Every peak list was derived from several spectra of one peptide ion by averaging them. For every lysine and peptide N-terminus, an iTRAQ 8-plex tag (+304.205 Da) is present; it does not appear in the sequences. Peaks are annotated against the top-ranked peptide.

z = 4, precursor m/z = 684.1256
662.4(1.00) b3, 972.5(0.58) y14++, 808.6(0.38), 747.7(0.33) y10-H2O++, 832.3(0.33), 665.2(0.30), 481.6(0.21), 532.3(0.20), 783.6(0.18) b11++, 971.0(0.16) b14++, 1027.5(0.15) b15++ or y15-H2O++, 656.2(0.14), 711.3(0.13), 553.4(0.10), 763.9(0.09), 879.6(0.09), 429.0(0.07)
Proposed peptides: {"DLEQN[Deamidated]GFLDDLIYVLQTK": "50%", "DLEQ[Deamidated]NGFLDDLIYVLQTK": "10%", "something unlisted": "40%"}
The peaks do not settle the modification site.

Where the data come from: Sampled organism(s): Arabidopsis thaliana. Note that fragmentation was by CID. Fragment m/z values are accurate only to about 0.5.